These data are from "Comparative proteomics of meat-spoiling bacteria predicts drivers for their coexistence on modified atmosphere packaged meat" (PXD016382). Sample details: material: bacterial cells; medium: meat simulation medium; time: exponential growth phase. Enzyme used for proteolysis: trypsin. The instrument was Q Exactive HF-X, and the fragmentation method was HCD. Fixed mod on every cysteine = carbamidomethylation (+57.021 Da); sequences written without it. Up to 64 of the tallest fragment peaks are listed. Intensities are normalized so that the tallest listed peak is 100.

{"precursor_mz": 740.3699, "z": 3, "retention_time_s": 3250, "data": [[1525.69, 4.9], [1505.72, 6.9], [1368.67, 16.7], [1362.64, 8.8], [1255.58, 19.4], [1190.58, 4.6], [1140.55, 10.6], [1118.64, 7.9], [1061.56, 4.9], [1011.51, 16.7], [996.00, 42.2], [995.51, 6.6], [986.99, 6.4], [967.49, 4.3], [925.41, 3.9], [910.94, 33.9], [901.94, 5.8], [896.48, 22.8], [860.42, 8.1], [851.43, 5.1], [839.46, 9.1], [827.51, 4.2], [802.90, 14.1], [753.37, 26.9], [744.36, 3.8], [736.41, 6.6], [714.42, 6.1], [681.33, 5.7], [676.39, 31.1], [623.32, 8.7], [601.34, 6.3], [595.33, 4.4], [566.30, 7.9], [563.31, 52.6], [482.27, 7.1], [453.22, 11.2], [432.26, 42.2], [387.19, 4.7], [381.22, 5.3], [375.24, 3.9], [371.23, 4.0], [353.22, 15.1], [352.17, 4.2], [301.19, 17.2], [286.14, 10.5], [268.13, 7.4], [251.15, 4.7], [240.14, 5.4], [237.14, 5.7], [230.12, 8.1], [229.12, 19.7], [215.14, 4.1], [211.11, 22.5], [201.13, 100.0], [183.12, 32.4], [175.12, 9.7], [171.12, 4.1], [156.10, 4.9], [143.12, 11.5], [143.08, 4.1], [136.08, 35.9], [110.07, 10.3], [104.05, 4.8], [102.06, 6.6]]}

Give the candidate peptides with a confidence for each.
EVGLTDVHLDEN[Deamidated]GYLMGTVR (prob. 99%)

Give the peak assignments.
201.13 [a2], 563.31 [y5], 432.26 [y4], 996.00 [y18^2], 136.08 [immonium Y], 910.94 [y16^2], 676.39 [y6], 753.37 [y13^2], 896.48 [y8], 211.11 [b2-H2O], 229.12 [b2], 1255.58 [y11], 1368.67 [y12], 1011.51 [y9], 802.90 [y14^2], 143.12 [internal GL-CO], 453.22 [internal TDVH], 1140.55 [y10], 286.14 [b3], 110.07 [immonium H], 175.12 [y1], 839.46 [y7], 1362.64 [b13-H2O], 860.42 [y15^2], 268.13 [b3-H2O], 482.27 [b5-H2O], 1505.72 [y13], 102.06 [a1], 986.99 [y18-H2O^2], 901.94 [y16-H2O^2], 237.14 [internal VH], 381.22 [b4-H2O], 851.43 [b8], 1525.69 [b14-H2O], 104.05 [immonium M], 251.15 [internal HL], 387.19 [internal GLTD], 1190.58 [b11-H2O], 967.49 [y17^2], 352.17 [internal DVH], 215.14 [internal LT], 171.12 [internal GL], 371.23 [internal VGLT], 375.24 [y3], 744.36 [y13-H2O^2]